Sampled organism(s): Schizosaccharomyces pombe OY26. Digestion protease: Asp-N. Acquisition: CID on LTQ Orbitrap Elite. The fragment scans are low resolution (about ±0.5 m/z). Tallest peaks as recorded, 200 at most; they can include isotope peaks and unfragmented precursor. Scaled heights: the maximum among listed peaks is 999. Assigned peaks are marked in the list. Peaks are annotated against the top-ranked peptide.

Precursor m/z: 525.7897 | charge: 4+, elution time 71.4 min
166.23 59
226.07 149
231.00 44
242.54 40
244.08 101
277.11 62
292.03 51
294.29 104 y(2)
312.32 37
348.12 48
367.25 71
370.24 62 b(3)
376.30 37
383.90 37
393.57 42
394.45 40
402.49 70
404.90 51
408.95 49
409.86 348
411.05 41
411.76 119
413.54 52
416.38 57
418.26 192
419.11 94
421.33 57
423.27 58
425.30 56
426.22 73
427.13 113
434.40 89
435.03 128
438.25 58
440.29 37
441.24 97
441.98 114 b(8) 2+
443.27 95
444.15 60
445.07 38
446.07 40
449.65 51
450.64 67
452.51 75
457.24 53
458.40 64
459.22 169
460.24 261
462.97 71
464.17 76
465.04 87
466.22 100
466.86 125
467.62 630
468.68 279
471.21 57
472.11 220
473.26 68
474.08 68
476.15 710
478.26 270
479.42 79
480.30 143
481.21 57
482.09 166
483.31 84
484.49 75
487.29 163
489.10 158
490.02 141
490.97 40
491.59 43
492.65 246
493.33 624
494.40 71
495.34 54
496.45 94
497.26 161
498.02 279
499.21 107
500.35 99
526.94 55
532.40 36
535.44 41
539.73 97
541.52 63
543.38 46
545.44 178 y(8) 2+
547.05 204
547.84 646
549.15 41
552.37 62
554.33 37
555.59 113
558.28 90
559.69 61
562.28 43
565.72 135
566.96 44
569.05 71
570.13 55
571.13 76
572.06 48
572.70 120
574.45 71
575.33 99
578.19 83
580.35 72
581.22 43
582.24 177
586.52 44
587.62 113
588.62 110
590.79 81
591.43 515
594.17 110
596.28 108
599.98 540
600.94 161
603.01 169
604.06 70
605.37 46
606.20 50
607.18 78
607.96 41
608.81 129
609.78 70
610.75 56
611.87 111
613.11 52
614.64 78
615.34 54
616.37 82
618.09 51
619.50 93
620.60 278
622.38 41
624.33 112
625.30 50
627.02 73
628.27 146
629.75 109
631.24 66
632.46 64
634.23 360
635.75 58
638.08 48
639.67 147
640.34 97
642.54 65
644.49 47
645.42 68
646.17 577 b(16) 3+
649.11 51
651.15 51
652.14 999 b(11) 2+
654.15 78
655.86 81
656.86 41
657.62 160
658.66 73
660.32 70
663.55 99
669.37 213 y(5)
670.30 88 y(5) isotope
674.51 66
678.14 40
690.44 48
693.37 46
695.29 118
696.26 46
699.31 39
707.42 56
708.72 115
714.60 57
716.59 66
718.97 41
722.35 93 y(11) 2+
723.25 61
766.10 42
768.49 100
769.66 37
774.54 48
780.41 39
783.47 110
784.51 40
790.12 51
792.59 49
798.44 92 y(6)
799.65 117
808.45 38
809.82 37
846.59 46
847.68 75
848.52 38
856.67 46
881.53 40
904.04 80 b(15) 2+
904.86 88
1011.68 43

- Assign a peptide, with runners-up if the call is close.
  (ac)-AKKLSSPKEYKEFIDKF (confidence 99%)

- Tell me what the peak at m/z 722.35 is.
  Peak m/z 722.35 -> y(11) 2+: the last 11 residues (PKEYKEFIDKF), charge 2+.

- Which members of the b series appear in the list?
  b3, b8, b11, b15 and b16.

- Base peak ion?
  Ion b(11) 2+ is the peak at m/z 652.14: the first 11 residues (AKKLSSPKEYK), charge 2+.